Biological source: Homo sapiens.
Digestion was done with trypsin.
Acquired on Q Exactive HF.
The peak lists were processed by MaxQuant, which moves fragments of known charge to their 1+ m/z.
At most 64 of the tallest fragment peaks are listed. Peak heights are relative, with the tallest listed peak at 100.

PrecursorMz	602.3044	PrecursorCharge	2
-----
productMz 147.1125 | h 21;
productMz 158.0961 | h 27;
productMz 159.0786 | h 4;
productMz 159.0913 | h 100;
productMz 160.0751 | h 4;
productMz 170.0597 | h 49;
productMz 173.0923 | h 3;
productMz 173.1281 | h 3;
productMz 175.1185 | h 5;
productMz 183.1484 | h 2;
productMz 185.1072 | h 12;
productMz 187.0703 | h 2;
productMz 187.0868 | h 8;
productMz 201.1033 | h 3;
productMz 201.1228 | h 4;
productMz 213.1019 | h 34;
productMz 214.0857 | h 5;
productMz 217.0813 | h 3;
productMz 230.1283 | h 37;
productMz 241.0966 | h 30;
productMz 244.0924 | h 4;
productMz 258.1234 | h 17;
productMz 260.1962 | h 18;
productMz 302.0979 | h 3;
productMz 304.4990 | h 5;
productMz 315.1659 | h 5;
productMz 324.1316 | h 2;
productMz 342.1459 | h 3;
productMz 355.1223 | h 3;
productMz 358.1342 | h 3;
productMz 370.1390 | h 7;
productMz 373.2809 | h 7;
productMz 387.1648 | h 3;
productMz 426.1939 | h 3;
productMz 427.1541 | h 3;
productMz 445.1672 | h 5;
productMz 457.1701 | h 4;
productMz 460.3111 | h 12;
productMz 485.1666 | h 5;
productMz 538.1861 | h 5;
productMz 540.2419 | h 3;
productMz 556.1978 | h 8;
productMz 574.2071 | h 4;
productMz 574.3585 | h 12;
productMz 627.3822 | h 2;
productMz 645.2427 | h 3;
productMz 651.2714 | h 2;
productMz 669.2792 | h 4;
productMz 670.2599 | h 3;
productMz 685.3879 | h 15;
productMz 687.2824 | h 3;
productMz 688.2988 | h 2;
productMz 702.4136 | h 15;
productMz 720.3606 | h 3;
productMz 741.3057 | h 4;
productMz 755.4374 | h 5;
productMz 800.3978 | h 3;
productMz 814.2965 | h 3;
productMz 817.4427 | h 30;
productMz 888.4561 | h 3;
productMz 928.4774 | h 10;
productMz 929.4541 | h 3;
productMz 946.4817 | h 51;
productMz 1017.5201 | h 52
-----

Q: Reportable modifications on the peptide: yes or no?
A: No modifications to list.

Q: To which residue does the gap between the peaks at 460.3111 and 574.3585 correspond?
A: That is a gap of 114.0474, so it matches asparagine (N) (residue mass 114.0429).

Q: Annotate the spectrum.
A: 147.1125 is y(1), 260.1962 is y(2), 373.2809 is y(3), 460.3111 is y(4), 574.3585 is y(5), 702.4136 is y(6), 817.4427 is y(7), 946.4817 is y(8), 1017.5201 is y(9), 258.1234 is b(2), 387.1648 is b(3), 685.3879 is y(6)-NH3, 928.4774 is y(8)-H2O, 929.4541 is y(8)-NH3, 814.2965 is b(7)-NH3, 230.1283 is a(2), 173.1281 is internal-SL-CO, 201.1228 is internal-SL, 244.0924 is internal-DQ, 315.1659 is internal-NSL, 358.1342 is internal-DQN, 445.1672 is internal-DQNS, 159.0913 is imm. W

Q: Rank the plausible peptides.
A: WAEDQNSLLK
Posterior probability: 0.99

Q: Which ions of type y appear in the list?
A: y1, y2, y3, y4, y5, y6, y7, y8 and y9.

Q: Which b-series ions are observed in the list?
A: b2 and b3.

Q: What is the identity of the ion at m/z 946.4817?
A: m/z 946.4817 is labelled y(8), which refers to the last 8 residues (EDQNSLLK), charge 1+.